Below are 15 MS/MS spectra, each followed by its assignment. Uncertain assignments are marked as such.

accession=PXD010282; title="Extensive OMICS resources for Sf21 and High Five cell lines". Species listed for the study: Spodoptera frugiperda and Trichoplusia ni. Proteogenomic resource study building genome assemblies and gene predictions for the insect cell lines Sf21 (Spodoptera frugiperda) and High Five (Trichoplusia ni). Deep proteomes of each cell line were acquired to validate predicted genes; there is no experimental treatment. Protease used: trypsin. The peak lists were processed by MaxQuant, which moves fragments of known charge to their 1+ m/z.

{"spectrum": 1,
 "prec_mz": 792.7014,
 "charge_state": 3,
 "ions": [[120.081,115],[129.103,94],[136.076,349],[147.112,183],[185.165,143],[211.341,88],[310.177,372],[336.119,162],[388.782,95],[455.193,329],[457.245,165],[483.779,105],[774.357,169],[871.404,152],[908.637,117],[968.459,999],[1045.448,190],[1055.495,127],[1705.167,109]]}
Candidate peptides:
- HDTSPYGSTVYLSPPPDSNWR - 0.90
Measured neutral mass: 2375.082 Da
Matched peaks:
136.08 → imm(Y)
774.36 → y6
871.40 → y7
968.46 → y8
1045.45 → b10
1055.50 → y9

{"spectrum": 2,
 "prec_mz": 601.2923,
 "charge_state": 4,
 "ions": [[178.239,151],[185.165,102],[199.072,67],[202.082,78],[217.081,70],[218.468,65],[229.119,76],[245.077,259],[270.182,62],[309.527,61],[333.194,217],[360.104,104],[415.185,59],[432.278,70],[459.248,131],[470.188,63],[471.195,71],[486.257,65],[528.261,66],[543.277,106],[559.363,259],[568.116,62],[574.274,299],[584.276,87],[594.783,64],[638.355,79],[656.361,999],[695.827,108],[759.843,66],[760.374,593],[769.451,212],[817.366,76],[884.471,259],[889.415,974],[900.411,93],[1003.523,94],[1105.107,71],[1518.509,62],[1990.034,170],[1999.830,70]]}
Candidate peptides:
- KLDEGLLDEDASNIESVDHFR - 0.90
Measured neutral mass: 2401.140 Da
Matched peaks:
199.07 → internal ES-H2O
202.08 → internal SN
217.08 → internal ES
229.12 → internal LD
245.08 → internal DE
360.10 → internal DED
415.19 → internal LDEG
459.25 → y3
486.26 → b4
543.28 → b5
574.27 → y4
638.36 → b6-H2O
656.36 → b6
759.84 → y13(2+)
760.37 → y6
769.45 → b7
817.37 → y14(2+)
884.47 → b8
889.42 → y7

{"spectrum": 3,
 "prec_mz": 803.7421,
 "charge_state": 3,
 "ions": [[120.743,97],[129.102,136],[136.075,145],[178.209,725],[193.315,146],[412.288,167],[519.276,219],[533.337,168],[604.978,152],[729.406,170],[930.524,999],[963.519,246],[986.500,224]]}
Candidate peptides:
- LADSPFVQQVYC[+57.0215]APGSVGIATTK - 0.60
Measured neutral mass: 2408.204 Da
Matched peaks:
129.10 → y1-H2O
136.08 → imm(Y)
533.34 → y5
930.52 → y10
986.50 → b9

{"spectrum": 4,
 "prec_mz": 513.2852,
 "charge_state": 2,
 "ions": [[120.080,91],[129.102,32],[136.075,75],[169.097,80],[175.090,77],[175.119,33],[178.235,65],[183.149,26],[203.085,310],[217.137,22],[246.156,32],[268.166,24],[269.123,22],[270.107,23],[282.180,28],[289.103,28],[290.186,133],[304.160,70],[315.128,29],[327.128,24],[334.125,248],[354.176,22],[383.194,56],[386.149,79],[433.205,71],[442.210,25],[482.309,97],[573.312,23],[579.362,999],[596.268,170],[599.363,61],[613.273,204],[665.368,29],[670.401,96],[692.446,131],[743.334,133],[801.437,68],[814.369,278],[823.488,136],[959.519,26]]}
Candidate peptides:
- MAMLPPPIR - 0.99
Measured neutral mass: 1024.556 Da
Matched peaks:
175.09 → a2
175.12 → y1
203.09 → b2
290.19 → y5(2+)
334.13 → b3
482.31 → y4
579.36 → y5
692.45 → y6
823.49 → y7

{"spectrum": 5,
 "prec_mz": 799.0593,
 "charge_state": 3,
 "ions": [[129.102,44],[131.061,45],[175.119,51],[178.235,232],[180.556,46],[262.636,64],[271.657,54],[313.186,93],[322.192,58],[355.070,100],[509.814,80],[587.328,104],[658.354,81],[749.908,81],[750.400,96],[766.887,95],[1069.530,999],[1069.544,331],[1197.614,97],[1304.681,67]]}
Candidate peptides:
- AIQWAIDEAAEGAPGEQAAGGGAVR - 0.90
Measured neutral mass: 2394.156 Da
Matched peaks:
175.12 → y1
313.19 → b3
587.33 → y7
658.35 → y8
1069.53 → b10
1069.54 → y12
1197.61 → y14

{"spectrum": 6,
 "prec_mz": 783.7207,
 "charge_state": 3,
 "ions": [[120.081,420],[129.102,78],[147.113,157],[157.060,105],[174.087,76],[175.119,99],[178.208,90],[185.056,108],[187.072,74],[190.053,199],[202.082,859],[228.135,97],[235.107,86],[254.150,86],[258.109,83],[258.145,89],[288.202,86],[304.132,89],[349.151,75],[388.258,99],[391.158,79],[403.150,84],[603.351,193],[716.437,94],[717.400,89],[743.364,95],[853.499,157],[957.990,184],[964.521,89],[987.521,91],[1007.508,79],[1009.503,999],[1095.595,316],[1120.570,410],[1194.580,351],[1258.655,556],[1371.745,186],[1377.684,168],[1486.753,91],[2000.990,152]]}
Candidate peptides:
- SNFSGEELNLYNQHLSQLQK - 0.99
Measured neutral mass: 2348.140 Da
Matched peaks:
120.08 → imm(F)
129.10 → y1-H2O
147.11 → y1
174.09 → a2
185.06 → b2-NH3
187.07 → internal GE
202.08 → b2
228.14 → internal LN
235.11 → internal FS
258.15 → y2-NH3
349.15 → b3
388.26 → y3
403.15 → internal SGEE
603.35 → y5
716.44 → y6
853.50 → y7
964.52 → y8-NH3
1095.60 → y9
1258.66 → y10
1371.75 → y11
2000.99 → y17

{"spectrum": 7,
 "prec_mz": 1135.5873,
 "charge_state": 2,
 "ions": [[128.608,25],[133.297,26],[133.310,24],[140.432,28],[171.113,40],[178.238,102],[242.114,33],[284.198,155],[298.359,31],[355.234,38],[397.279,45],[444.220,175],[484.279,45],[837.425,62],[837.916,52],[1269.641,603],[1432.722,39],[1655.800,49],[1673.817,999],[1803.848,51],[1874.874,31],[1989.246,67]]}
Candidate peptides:
- AVILAEPGSYPGASETGLLPGDR - 0.90
Measured neutral mass: 2269.160 Da
Matched peaks:
171.11 → b2
242.11 → internal PGS
284.20 → b3
397.28 → b4
444.22 → y4
837.43 → y17(2+)
1269.64 → y13
1432.72 → y14
1655.80 → y17-H2O
1673.82 → y17

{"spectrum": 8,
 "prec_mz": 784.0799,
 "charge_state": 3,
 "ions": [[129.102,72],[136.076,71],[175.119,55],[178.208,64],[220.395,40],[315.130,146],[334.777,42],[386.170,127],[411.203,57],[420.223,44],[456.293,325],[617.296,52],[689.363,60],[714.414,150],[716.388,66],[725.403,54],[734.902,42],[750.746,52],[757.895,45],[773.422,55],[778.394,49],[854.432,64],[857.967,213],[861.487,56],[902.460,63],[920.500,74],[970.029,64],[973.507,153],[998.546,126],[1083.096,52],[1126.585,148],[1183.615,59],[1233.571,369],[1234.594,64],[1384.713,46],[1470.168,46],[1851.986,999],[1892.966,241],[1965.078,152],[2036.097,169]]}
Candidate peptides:
- GEQALHFVREPLAEGTVVNQR - 0.90
Measured neutral mass: 2349.218 Da
Matched peaks:
175.12 → y1
315.13 → b3
386.17 → b4
689.36 → b12(2+)
734.90 → y13(2+)
773.42 → y7
778.39 → precursor-NH3(3+)
857.97 → y15(2+)
902.46 → y8
973.51 → y9
1851.99 → y16
1965.08 → y17
2036.10 → y18

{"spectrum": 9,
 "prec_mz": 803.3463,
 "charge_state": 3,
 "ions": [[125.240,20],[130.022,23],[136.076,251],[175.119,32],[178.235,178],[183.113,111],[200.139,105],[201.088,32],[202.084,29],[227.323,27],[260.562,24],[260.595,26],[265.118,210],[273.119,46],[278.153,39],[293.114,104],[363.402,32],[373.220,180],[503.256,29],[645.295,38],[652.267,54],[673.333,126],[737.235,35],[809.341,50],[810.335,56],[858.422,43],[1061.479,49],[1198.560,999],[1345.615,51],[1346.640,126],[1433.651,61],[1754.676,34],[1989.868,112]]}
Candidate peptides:
- YESNAM[+15.9949]TYSFPNENAHYPTR - 0.90
Measured neutral mass: 2407.017 Da
Matched peaks:
136.08 → imm(Y)
175.12 → y1
202.08 → internal SN
265.12 → a2
273.12 → internal SNA
293.11 → b2
373.22 → y3
673.33 → y5
858.42 → y7
1198.56 → y10
1345.62 → y11

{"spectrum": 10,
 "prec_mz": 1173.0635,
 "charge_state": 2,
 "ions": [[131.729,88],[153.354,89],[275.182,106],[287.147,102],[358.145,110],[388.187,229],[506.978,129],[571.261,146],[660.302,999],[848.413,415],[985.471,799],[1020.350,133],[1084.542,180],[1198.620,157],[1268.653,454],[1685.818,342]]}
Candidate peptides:
- [-17.0265]-QYISNAC[+57.0215]GTVALVHSVANNTDK - 0.90
Measured neutral mass: 2344.112 Da
Matched peaks:
388.19 → b3
571.26 → b5-H2O
660.30 → b6
848.41 → y8
985.47 → y9
1084.54 → y10
1268.65 → y12
1685.82 → y16

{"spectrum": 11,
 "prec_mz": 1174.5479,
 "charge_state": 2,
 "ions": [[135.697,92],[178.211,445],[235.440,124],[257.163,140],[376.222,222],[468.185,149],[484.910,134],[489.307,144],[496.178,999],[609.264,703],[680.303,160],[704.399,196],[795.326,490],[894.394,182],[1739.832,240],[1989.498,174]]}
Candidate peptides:
- DNEHLADVLETYEDNTLTQK - 0.90
Measured neutral mass: 2347.081 Da
Matched peaks:
257.16 → y2-H2O
376.22 → y3
468.19 → a4
489.31 → y4
496.18 → b4
609.26 → b5
680.30 → b6
704.40 → y6
795.33 → b7
894.39 → b8
1739.83 → y15

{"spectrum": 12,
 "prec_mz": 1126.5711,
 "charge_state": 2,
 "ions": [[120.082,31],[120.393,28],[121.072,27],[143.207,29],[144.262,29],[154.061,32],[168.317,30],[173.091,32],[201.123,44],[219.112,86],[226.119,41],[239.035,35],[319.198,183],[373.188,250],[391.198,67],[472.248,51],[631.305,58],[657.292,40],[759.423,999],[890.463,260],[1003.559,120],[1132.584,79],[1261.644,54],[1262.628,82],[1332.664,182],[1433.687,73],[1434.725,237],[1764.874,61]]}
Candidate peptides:
- FAATVESITAEELMPETITAK - 0.90
Measured neutral mass: 2251.128 Da
Matched peaks:
120.08 → imm(F)
173.09 → internal AT
201.12 → y2-NH3
219.11 → b2
319.20 → y3
373.19 → b4-H2O
391.20 → b4
472.25 → b5-H2O
759.42 → y7
890.46 → y8
1003.56 → y9
1132.58 → y10
1261.64 → y11
1332.66 → y12

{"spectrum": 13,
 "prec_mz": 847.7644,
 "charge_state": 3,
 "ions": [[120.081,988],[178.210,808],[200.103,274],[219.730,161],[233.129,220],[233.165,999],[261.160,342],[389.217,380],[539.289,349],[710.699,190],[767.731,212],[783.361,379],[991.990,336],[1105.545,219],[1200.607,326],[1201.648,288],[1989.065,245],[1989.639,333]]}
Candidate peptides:
- LFQAVPDGEREVPPQHTTPYFL - 0.60
Measured neutral mass: 2540.271 Da
Matched peaks:
120.08 → imm(F)
200.10 → internal QA
233.17 → a2
261.16 → b2
389.22 → b3
539.29 → y4
991.99 → y17(2+)
1200.61 → y10

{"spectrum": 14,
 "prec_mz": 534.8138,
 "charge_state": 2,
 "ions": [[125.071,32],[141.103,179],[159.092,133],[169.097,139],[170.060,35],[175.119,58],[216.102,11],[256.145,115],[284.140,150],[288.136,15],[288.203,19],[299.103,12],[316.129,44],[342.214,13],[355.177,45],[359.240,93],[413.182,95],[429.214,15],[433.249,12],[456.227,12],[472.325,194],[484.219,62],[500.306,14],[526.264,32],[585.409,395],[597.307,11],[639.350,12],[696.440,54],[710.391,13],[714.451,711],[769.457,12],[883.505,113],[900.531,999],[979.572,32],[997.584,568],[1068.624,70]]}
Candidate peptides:
- APWELLALR - 0.99
Measured neutral mass: 1067.613 Da
Matched peaks:
141.10 → a2
159.09 → imm(W)
169.10 → b2
175.12 → y1
256.15 → internal PW-CO
284.14 → internal PW
288.14 → internal WE-CO
288.20 → y2
316.13 → internal WE
342.21 → y3-NH3
355.18 → b3
359.24 → y3
413.18 → internal PWE
429.21 → internal WEL
456.23 → a4
472.33 → y4
484.22 → b4
526.26 → internal PWEL
585.41 → y5
597.31 → b5
639.35 → internal PWELL
696.44 → y6-H2O
710.39 → b6
714.45 → y6
883.51 → y7-NH3
900.53 → y7
979.57 → y8-H2O
997.58 → y8
1068.62 → precursor

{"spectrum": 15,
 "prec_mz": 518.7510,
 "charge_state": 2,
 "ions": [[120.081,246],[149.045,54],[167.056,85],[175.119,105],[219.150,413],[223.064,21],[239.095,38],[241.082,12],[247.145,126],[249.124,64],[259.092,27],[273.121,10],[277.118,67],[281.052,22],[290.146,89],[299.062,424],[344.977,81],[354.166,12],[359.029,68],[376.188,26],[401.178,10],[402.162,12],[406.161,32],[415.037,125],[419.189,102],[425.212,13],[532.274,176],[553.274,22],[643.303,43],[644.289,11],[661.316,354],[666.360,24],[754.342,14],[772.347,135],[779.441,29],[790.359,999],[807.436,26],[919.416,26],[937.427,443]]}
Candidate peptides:
- VFEEIEDR - 0.99
Measured neutral mass: 1035.487 Da
Matched peaks:
120.08 → imm(F)
175.12 → y1
219.15 → a2
241.08 → internal EE-H2O
247.15 → b2
249.12 → internal FE-CO
259.09 → internal EE
273.12 → y2-NH3
277.12 → internal FE
290.15 → y2
376.19 → b3
401.18 → y3-H2O
402.16 → y3-NH3
406.16 → internal FEE
419.19 → y3
532.27 → y4
643.30 → y5-H2O
644.29 → y5-NH3
661.32 → y5
772.35 → y6-H2O
790.36 → y6
919.42 → y7-H2O
937.43 → y7